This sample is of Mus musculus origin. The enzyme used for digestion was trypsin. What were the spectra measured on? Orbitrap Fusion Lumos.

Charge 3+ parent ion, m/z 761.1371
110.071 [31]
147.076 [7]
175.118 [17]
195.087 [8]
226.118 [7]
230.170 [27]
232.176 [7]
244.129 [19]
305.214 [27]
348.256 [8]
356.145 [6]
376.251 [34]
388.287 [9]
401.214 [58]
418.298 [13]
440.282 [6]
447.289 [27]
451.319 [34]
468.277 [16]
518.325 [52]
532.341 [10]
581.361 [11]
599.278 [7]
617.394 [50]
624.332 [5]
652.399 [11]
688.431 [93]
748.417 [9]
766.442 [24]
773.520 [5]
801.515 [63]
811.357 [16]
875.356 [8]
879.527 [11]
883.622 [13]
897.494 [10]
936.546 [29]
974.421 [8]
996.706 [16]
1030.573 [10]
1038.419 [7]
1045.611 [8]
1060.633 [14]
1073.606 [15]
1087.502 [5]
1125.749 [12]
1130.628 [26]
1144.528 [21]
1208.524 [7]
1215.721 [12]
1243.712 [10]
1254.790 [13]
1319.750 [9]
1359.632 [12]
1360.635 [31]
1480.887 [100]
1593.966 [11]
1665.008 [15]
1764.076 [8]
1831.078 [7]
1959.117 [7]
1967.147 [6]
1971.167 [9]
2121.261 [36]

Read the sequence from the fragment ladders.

The precursor appears at m/z 761.1371 with charge 3+; its neutral mass is 2280.389 Da.

Stepping through the y ions from the C-terminus, beginning from water plus a proton (19.018):
y1 451.319: +432.301 = K(+304.21)
y2 883.622: +432.303 = K(+304.21)
y3 996.706: +113.084 = L/I
y4 1125.749: +129.043 = E
y5 1254.790: +129.041 = E
y7 1480.887: +226.097 = a gap consistent with E + P
y8 1593.966: +113.079 = L/I
y9 1665.008: +71.042 = A
y10 1764.076: +99.068 = V
Step from the last y ion to MH+: 517.32 = a gap consistent with G + R, or N + V, after taking off the terminal +304.21

b series | from N-terminus | start H+ (1.007):
b1 376.251: +375.244 = A with the terminal +304.21
b2 447.289: +71.038 = A
b3 518.325: +71.036 = A
b4 617.394: +99.069 = V
b5 688.431: +71.037 = A
b6 801.515: +113.084 = L/I
b(n) 1831.078: +1029.563 = a stretch that the mass alone does not identify
Gap between the last b ion and the whole peptide (MH+, less water): 432.31 = K(+304.21)

Together the steps give (tmtpro)-AAAVAL[226.097 Da]EELK(tmtpro)K(tmtpro), with each open stretch written as its mass. L stands for leucine or isoleucine, which have the same mass.

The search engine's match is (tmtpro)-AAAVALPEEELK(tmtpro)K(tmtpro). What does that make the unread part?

226.097 = PE (calculated 226.095)
Whole peptide: calculated 2280.387 Da, measured 2280.389.

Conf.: 99%
Fragment annotation: {"y7": 1480.89, "b5": 688.43, "b6": 801.52, "b3": 518.33, "b4": 617.39, "b1": 376.25, "y1": 451.32, "tag ion": 305.21, "b2": 447.29, "y3": 996.71, "y9": 1665.01, "y2": 883.62, "y5": 1254.79, "y4": 1125.75, "y8": 1593.97, "int PEEELK(tmtpro)": 1030.57, "y10": 1764.08, "a1": 348.26, "b12": 1831.08, "int PEE": 356.15, "a6": 773.52}